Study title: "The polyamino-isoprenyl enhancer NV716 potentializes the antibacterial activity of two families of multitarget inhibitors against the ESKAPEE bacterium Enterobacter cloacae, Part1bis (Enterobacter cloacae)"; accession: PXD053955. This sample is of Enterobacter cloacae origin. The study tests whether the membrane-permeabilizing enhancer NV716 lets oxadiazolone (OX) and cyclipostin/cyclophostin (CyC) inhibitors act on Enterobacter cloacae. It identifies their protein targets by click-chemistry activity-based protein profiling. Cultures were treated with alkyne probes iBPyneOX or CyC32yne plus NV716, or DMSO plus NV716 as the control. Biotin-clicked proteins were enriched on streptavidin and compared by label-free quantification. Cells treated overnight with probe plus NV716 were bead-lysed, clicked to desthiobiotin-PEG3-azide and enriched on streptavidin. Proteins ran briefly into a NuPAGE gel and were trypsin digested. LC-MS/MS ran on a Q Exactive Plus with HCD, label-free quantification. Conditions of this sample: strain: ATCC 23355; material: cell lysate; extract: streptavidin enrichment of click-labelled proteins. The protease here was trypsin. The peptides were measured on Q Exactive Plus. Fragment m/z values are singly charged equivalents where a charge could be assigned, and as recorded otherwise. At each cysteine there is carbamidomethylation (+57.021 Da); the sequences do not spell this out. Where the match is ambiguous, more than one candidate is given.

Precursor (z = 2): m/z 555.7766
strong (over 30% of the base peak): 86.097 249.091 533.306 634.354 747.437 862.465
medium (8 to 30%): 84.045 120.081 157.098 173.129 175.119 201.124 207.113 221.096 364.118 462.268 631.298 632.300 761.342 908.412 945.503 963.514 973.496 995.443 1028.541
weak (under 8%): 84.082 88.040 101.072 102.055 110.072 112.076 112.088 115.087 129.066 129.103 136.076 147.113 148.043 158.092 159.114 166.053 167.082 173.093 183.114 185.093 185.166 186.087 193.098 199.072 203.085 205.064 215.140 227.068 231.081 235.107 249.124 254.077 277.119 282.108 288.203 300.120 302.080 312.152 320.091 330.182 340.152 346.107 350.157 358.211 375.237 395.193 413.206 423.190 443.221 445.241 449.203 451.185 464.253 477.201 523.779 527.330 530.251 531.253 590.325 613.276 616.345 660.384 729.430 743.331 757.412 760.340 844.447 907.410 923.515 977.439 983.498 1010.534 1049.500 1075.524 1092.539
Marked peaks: 175.119 = y1 +R, 288.203 = y2 +L, 375.237 = y3 +S, 462.268 = y4 +S, 533.306 = y5 +A, 634.354 = y6 +T, 747.437 = y7 +L, 862.465 = y8 +D, 963.514 = y9 +T, 249.091 = b2 +M(+15.99)T, 364.118 = b3 +D, 477.201 = b4 +L, 158.092 = y1-NH3, 358.211 = y3-NH3, 445.241 = y4-NH3, 616.345 = y6-H2O, 729.430 = y7-H2O, 844.447 = y8-H2O, 945.503 = y9-H2O, 185.093 = b2-CH4SO, 231.081 = b2-H2O, 300.120 = b3-CH4SO, 346.107 = b3-H2O, 413.206 = b4-CH4SO, 221.096 = a2, 523.779 = precursor-CH4SO++, 173.093 = int. TA, 173.129 = int. SL-CO, 183.114 = int. SL-H2O, 201.124 = int. SL, 215.140 = int. LT, 86.097 = imm L/I, 88.040 = imm D, 112.088 = imm R-NH3
Sequence: M(+15.99)TDLTASSLR
Posterior probability: 0.99
Elemental formula: C44H79N13O18S | Error: -0.0 ppm | Explained intensity: 62% | Bonds covered: 9 of 9 | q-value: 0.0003 | Measured neutral mass: 1109.539 Da | Residues whose order the peaks leave open: none